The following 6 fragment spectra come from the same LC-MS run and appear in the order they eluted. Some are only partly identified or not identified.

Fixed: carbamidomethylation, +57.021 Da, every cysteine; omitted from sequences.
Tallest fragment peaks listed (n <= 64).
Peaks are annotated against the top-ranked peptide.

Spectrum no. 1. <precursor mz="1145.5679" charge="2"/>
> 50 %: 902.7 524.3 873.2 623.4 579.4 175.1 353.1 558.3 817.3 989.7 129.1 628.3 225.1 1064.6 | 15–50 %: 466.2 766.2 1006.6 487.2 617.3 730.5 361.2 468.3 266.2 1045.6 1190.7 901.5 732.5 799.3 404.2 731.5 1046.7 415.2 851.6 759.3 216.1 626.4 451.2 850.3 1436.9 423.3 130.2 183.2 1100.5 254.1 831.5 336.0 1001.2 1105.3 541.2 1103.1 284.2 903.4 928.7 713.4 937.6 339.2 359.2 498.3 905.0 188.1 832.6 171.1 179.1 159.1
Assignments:
175.1 → y1
487.2 → y4
1045.6 → y10
1436.9 → y13
451.2 → b4
579.4 → b5
Likeliest peptide: ILSHQFGAPMYGDDVATLQAR
Confidence: fairly confident

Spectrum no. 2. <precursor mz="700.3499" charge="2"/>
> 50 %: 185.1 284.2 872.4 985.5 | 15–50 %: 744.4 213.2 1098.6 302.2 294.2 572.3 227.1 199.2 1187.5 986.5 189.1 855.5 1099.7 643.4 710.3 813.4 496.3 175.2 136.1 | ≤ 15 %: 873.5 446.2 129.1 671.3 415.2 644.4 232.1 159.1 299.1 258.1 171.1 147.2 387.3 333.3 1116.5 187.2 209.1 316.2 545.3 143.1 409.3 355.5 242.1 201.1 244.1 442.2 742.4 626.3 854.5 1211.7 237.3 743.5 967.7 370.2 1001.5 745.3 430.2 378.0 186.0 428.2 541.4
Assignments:
147.2 → y1
294.2 → y2
409.3 → y3
572.3 → y4
671.3 → y5
742.4 → y6
813.4 → y7
1001.5 → y9
1116.5 → y10
1187.5 → y11
213.2 → b2
284.2 → b3
129.1 → y1-H2O
185.1 → a2
428.2 → a5
136.1 → immonium Y
Likeliest peptide: LVADGMAAVYDFK
Confidence: confident
Source protein: Glucose-1-phosphate adenylyltransferase (glgC, A0R2E1)

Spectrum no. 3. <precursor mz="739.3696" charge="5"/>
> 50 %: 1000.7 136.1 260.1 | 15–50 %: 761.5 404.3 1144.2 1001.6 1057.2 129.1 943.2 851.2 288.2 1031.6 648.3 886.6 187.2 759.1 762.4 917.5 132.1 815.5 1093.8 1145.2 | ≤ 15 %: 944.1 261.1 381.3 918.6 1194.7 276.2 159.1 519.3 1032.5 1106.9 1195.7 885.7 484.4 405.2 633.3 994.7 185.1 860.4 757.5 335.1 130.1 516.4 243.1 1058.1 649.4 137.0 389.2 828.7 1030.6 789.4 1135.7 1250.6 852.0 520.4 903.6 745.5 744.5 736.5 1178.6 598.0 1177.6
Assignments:
404.3 → y3
519.3 → y4
648.3 → y5
761.5 → y6
381.3 → y6^2
860.4 → y7
917.5 → y8
1031.6 → y9
516.4 → y9^2
1194.7 → y10
598.0 → y10^2
943.2 → y25^3
288.2 → b2
994.7 → b17^2
1144.2 → b20^2
129.1 → y1-H2O
744.5 → y6-NH3
1177.6 → y10-NH3
260.1 → a2
136.1 → immonium Y
159.1 → immonium W
405.2 → y3 isotope
649.4 → y5 isotope
762.4 → y6 isotope
918.6 → y8 isotope
1032.5 → y9 isotope
1195.7 → y10 isotope
Likeliest peptide: TWDDYSVERDTVQAHLAALDLVYNGVIEDTRK
Confidence: fairly confident
Source protein: DNA protection during starvation protein (dps, A0R692)

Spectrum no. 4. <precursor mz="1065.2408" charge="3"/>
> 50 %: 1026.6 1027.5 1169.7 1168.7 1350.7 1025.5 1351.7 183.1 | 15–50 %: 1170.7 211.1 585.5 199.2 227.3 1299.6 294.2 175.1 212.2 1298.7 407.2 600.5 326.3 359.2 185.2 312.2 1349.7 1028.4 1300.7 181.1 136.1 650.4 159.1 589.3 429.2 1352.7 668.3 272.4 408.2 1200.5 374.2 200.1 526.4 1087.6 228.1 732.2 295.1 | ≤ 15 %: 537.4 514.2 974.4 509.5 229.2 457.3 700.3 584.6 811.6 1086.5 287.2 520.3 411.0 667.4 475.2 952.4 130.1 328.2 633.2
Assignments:
175.1 → y1
272.4 → y2
514.2 → y4
811.6 → y7
974.4 → y8
1168.7 → y10
1086.5 → b11
600.5 → b12^2
1298.7 → b13
136.1 → immonium Y
Likeliest peptide: FAAGMSGHDVLLVPTLLTTTPPYALLNQPR
Confidence: fairly confident
Source protein: amidase (MSMEG_3505, A0QY21)

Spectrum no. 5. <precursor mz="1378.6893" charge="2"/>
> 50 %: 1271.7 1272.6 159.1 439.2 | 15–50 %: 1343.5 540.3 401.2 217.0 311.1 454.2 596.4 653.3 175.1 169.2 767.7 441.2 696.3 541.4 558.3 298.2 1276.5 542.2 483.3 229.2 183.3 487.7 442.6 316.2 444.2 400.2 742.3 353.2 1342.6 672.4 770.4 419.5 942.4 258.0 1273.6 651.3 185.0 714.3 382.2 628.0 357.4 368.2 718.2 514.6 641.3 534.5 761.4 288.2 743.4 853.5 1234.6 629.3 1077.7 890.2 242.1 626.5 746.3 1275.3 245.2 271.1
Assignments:
175.1 → y1
1271.7 → y10
1342.6 → y11
400.2 → b4
558.3 → b6
746.3 → y5-NH3
382.2 → b4-H2O
454.2 → b5-NH3
540.3 → b6-H2O
672.4 → b7-NH3
770.4 → b8-H2O
942.4 → b10-H2O
1272.6 → y10 isotope
Likeliest peptide: SAQLASMVATLVLEAPGPQEWTWDR
Confidence: fairly confident
Source protein: Adenosine kinase (MSMEG_4270, A0R059)

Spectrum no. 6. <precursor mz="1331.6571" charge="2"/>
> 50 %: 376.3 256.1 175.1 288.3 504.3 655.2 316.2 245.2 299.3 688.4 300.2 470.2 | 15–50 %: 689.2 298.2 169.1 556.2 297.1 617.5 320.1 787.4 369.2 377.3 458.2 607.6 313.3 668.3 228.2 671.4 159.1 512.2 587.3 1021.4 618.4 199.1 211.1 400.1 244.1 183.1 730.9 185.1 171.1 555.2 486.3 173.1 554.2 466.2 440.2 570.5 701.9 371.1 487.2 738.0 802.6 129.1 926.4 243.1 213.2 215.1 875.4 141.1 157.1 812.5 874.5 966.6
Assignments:
175.1 → y1
288.3 → y2
1021.4 → y8
486.3 → b5
157.1 → y1-H2O
169.1 → b2-H2O
787.4 → b8-H2O
159.1 → a2
Likeliest peptide: VSLVSFGDETAMFEQYTDILQLR
Confidence: tentative

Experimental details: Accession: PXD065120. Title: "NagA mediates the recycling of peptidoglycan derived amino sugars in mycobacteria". The sample was prepared from Mycolicibacterium smegmatis. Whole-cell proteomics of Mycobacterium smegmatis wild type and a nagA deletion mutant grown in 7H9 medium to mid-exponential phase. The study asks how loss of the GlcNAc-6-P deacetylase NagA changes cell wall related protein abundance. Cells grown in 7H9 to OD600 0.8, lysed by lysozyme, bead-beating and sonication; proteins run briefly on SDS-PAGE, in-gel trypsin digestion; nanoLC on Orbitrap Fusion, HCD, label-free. Digestion enzyme: trypsin. Measured on Orbitrap Fusion. Fragment m/z values are accurate only to about 0.5.